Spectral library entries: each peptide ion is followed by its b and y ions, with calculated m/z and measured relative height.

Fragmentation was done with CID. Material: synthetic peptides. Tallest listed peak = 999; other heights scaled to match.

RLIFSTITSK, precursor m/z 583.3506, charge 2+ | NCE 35
234.145/432 [y2]
270.192/28 [b2]
275.166/4 [y5^2+]
318.682/2 [y6^2+]
335.193/603 [y3]
383.277/140 [b3]
392.216/5 [y7^2+]
416.258/15 [b7^2+]
448.277/127 [y4]
448.758/127 [y8^2+]
466.782/252 [b8^2+]
505.300/11 [y9^2+]
510.298/20 [b9^2+]
530.345/224 [b4]
549.324/60 [y5]
617.377/111 [b5]
636.356/119 [y6]
718.425/483 [b6]
783.425/102 [y7]
831.509/999 [b7]
896.509/76 [y8]
932.556/871 [b8]
1009.593/140 [y9]
1019.588/545 [b9]

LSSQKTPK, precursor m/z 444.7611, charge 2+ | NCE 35
147.113/86 [y1]
201.123/263 [b2]
237.158/14 [y4^2+]
244.166/262 [y2]
272.658/14 [b5^2+]
288.155/31 [b3]
301.187/105 [y5^2+]
323.182/50 [b6^2+]
344.703/999 [y6^2+]
345.213/999 [y3]
388.219/897 [y7^2+]
416.214/295 [b4]
473.308/170 [y4]
544.309/169 [b5]
601.367/227 [y5]
645.357/394 [b6]
688.399/612 [y6]
742.409/187 [b7]
775.431/290 [y7]

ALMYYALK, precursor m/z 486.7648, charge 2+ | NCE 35
147.113/7 [y1]
185.128/190 [b2]
260.197/19 [y2]
316.169/52 [b3]
329.184/1 [y5^2+]
331.234/17 [y3]
394.704/167 [y6^2+]
451.246/59 [y7^2+]
479.232/11 [b4]
494.297/46 [y4]
642.296/12 [b5]
657.361/291 [y5]
713.333/25 [b6]
788.401/999 [y6]
826.417/37 [b7]
901.485/8 [y7]

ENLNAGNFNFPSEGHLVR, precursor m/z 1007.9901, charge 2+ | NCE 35
357.177/25 [b3]
387.271/29 [y3]
471.220/13 [b4]
521.277/13 [y9^2+]
524.330/79 [y4]
542.257/35 [b5]
578.299/4 [y10^2+]
581.352/140 [y5]
599.278/18 [b6]
708.855/25 [y12^2+]
710.394/58 [y6]
713.321/46 [b7]
737.365/46 [y13^2+]
772.884/45 [y14^2+]
797.426/69 [y7]
829.905/102 [y15^2+]
860.390/52 [b8]
871.400/22 [b16^2+]
886.447/150 [y16^2+]
894.479/999 [y8]
943.469/47 [y17^2+]
974.433/126 [b9]
1041.548/315 [y9]
1121.501/110 [b10]
1155.591/214 [y10]
1218.554/9 [b11]
1302.659/143 [y11]
1305.586/17 [b12]
1416.702/69 [y12]
1434.628/36 [b13]
1473.723/153 [y13]
1491.650/4 [b14]
1544.760/65 [y14]
1628.709/33 [b15]
1658.803/22 [y15]
1741.793/24 [b16]
1771.887/4 [y16]
1840.861/57 [b17]

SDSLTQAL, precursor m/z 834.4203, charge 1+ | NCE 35
290.098/8 [b3]
331.198/57 [y3]
403.182/21 [b4]
432.245/98 [y4]
504.230/60 [b5]
545.329/24 [y5]
632.289/397 [b6]
632.361/397 [y6]
703.326/999 [b7]

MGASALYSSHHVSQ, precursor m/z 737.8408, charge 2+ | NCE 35
234.108/102 [y2]
260.106/34 [b3]
333.177/43 [y3]
347.138/21 [b4]
391.183/5 [y7^2+]
418.175/72 [b5]
470.236/151 [y4]
472.715/17 [y8^2+]
503.227/49 [b10^2+]
529.257/15 [y9^2+]
531.260/125 [b6]
564.775/57 [y10^2+]
571.756/383 [b11^2+]
607.295/556 [y5]
608.291/244 [y11^2+]
621.290/387 [b12^2+]
643.810/138 [y12^2+]
664.806/999 [b13^2+]
672.321/130 [y13^2+]
694.323/333 [b7]
694.327/333 [y6]
781.355/579 [b8]
781.359/579 [y7]
868.387/16 [b9]
944.422/898 [y8]
1005.446/103 [b10]
1057.506/384 [y9]
1128.543/133 [y10]
1142.505/224 [b11]
1215.575/35 [y11]
1241.573/484 [b12]
1286.612/10 [y12]
1328.605/58 [b13]
1343.634/8 [y13]

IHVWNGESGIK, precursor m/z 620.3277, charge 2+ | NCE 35
251.150/574 [b2]
260.197/3 [y2]
267.150/2 [y5^2+]
295.661/1 [y6^2+]
317.218/8 [y3]
350.219/440 [b3]
352.682/8 [y7^2+]
354.185/1 [b6^2+]
404.250/88 [y4]
418.706/7 [b7^2+]
445.722/2 [y8^2+]
462.222/1 [b8^2+]
490.733/1 [b9^2+]
495.256/4 [y9^2+]
533.293/29 [y5]
536.298/38 [b4]
563.786/324 [y10^2+]
590.314/75 [y6]
650.341/44 [b5]
704.357/177 [y7]
707.362/10 [b6]
836.405/79 [b7]
890.437/800 [y8]
923.437/9 [b8]
980.458/22 [b9]
989.505/999 [y9]
1093.542/53 [b10]
1126.564/6 [y10]

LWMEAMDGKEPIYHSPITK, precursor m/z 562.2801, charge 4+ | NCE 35
181.126/1 [y3^2+]
228.134/12 [y6^3+]
248.160/10 [y2]
273.168/71 [y5^2+]
282.489/11 [y7^3+]
300.171/764 [b2]
320.183/1 [y8^3+]
341.698/46 [y6^2+]
352.534/4 [y9^3+]
361.245/3 [y3]
395.549/6 [y10^3+]
423.229/65 [y7^2+]
431.211/38 [b3]
438.247/30 [y11^3+]
457.254/466 [y12^3+]
495.596/52 [y13^3+]
528.298/142 [y9^2+]
531.741/21 [b9^2+]
539.276/83 [y14^3+]
545.329/124 [y5]
567.930/3 [b14^3+]
592.819/34 [y10^2+]
596.941/95 [b15^3+]
631.291/25 [b5]
644.789/56 [b11^2+]
656.867/14 [y11^2+]
682.388/87 [y6]
685.377/106 [y12^2+]
701.331/28 [b12^2+]
711.676/999 [y18^3+]
742.891/148 [y13^2+]
762.331/19 [b6]
782.862/9 [b13^2+]
808.411/113 [y14^2+]
843.930/221 [y15^2+]
845.452/127 [y7]
877.358/47 [b7]
894.908/14 [b15^2+]
908.451/93 [y16^2+]
934.380/5 [b8]
943.434/5 [b16^2+]
958.536/6 [y8]
973.971/12 [y17^2+]
999.976/14 [b17^2+]
1055.588/10 [y9]
1062.475/3 [b9]
1184.631/2 [y10]
1191.517/2 [b10]
1288.570/1 [b11]
1369.747/1 [y12]

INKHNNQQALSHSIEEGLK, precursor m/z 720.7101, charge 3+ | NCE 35
228.134/68 [b2]
247.148/24 [b4^2+]
260.197/17 [y2]
288.155/8 [y5^2+]
304.169/10 [b5^2+]
317.218/185 [y3]
356.229/148 [b3]
361.191/173 [b6^2+]
388.213/52 [y7^2+]
425.220/53 [b7^2+]
446.261/287 [y4]
456.743/344 [y8^2+]
489.249/101 [b8^2+]
493.288/71 [b4]
500.259/205 [y9^2+]
524.768/250 [b9^2+]
556.801/133 [y10^2+]
575.304/187 [y5]
581.310/239 [b10^2+]
592.320/139 [y11^2+]
607.331/166 [b5]
624.826/291 [b11^2+]
656.349/313 [y12^2+]
688.388/579 [y6]
693.355/506 [b12^2+]
720.378/1 [y13^2+]
721.374/2 [b6]
736.871/102 [b13^2+]
775.420/667 [y7]
777.400/241 [y14^2+]
834.421/999 [y15^2+]
849.433/265 [b7]
912.479/464 [y8]
950.967/242 [b17^2+]
966.998/548 [y17^2+]
977.491/66 [b8]
999.511/873 [y9]
1024.019/89 [y18^2+]
1048.528/88 [b9]
1112.595/310 [y10]
1161.612/108 [b10]
1183.632/173 [y11]
1248.644/86 [b11]
1311.690/47 [y12]
1385.703/6 [b12]
1439.749/8 [y13]
1553.792/13 [y14]
1667.835/3 [y15]

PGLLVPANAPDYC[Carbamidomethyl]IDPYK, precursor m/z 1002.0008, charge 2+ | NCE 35
310.176/3 [y2]
381.250/144 [b4]
407.229/58 [y3]
480.318/281 [b5]
522.256/12 [y4]
577.371/11 [b6]
621.279/3 [y10^2+]
635.340/5 [y5]
648.408/17 [b7]
678.300/1 [y11^2+]
713.819/1 [y12^2+]
762.345/76 [y13^2+]
762.451/76 [b8]
795.371/18 [y6]
811.880/22 [y14^2+]
833.488/34 [b9]
924.964/1 [y16^2+]
930.541/2 [b10]
953.474/1 [y17^2+]
958.434/57 [y7]
1045.568/30 [b11]
1073.461/4 [y8]
1170.514/167 [y9]
1208.631/6 [b12]
1241.551/66 [y10]
1355.594/35 [y11]
1368.662/3 [b13]
1426.631/23 [y12]
1481.746/12 [b14]
1523.683/999 [y13]
1596.773/71 [b15]
1622.752/50 [y14]
1693.825/1 [b16]
1735.836/7 [y15]
1848.920/1 [y16]
1856.889/2 [b17]
1905.942/1 [y17]